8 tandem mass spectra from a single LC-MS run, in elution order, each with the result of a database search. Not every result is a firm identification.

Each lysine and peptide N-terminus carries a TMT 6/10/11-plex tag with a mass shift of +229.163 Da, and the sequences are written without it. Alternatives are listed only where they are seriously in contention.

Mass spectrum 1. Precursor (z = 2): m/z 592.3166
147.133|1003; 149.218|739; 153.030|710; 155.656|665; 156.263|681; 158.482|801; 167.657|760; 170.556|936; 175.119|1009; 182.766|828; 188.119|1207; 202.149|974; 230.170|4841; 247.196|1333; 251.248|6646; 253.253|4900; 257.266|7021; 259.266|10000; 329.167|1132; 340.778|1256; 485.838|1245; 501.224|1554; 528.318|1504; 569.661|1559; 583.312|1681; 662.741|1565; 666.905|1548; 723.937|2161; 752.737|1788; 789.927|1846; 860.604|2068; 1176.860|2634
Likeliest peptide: unknown

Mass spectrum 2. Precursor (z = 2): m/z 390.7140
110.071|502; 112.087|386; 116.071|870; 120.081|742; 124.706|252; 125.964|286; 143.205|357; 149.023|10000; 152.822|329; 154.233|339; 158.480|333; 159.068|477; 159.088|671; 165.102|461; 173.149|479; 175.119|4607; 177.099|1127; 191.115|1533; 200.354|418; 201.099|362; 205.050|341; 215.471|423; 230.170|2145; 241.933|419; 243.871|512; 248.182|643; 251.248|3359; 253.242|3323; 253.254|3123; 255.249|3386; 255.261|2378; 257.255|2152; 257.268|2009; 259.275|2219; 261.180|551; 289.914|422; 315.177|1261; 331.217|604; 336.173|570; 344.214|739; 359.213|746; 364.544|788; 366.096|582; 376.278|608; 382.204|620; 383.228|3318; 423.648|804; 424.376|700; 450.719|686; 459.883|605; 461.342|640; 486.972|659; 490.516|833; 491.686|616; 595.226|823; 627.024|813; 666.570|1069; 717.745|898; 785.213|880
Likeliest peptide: no reliable match

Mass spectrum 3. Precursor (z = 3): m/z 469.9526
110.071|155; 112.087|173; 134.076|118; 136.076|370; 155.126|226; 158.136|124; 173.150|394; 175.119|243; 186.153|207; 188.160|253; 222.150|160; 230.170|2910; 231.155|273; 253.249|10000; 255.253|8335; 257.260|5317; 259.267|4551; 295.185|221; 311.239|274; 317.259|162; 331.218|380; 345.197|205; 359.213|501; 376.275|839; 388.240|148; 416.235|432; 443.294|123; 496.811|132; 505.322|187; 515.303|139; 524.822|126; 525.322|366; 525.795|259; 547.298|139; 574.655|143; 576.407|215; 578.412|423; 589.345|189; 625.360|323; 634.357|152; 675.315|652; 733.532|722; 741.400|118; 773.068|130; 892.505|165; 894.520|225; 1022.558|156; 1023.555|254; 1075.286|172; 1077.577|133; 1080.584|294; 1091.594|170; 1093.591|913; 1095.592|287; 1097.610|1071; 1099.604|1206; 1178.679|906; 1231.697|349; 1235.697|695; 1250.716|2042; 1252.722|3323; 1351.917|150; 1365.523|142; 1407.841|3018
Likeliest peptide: EGGSDKK
Estimated probability: 0.40
Fragment ions:
| m/z | ion |
|---|---|
| 1407.84 | precursor+ |
| 230.17 | cleaved tag |
| 376.28 | y1+ |
| 733.53 | y2+ |
| 675.32 | b5+ |
| 359.21 | b1+ |
| 416.24 | b2+ |
| 331.22 | a1+ |
| 525.32 | y6++ |
| 388.24 | a2+ |
| 496.81 | y5++ |

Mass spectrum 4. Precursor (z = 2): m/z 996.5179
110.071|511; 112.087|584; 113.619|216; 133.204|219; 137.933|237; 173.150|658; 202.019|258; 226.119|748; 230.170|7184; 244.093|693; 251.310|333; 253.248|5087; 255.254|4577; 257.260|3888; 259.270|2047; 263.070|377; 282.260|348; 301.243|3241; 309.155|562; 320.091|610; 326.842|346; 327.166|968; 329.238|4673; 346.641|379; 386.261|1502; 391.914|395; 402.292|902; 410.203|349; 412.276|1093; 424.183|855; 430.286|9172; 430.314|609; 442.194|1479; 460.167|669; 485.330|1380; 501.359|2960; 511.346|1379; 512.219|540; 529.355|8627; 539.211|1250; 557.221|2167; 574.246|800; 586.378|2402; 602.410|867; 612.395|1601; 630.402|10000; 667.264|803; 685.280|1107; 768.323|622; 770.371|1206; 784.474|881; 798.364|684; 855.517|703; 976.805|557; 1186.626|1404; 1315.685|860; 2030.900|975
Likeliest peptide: unidentified

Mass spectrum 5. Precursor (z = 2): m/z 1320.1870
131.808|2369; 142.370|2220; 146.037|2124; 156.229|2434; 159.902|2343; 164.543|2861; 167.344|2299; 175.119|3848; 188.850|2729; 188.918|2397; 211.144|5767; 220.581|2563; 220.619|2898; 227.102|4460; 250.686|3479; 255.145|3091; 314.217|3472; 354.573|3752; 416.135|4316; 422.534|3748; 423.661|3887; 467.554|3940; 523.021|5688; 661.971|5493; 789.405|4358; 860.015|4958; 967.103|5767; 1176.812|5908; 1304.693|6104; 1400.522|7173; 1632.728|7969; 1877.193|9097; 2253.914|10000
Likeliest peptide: none found

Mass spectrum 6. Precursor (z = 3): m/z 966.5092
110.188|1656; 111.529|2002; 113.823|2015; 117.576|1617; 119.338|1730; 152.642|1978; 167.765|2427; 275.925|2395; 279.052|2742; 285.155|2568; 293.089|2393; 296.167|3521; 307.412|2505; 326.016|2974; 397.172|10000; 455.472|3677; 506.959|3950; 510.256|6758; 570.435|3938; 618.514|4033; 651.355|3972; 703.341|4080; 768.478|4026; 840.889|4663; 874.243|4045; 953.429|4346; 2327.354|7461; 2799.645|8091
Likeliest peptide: unidentified

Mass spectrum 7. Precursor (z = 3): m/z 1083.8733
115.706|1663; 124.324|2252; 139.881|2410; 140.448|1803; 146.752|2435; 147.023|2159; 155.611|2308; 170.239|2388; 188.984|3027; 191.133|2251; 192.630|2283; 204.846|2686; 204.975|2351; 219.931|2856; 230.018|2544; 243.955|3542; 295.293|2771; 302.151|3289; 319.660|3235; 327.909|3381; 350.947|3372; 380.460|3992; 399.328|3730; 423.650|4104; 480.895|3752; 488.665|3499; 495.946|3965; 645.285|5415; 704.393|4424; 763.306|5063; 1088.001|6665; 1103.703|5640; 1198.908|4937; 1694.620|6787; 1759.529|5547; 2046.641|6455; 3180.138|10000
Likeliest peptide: no peptide assigned

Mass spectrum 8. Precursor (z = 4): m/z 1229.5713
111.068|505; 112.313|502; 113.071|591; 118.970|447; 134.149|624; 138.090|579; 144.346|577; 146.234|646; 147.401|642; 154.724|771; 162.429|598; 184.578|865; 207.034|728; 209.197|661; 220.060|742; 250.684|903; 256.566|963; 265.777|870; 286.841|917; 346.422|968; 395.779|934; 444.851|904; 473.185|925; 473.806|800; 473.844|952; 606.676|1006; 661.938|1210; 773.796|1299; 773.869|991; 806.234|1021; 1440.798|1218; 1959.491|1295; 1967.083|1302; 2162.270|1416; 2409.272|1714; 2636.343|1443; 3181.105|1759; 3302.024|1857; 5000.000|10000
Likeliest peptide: unidentified

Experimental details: Sample from Lathyrus oleraceus subsp. oleraceus. Recorded for this sample: material: seed protein isolate. Proteins were digested with trypsin. Acquired on Q Exactive.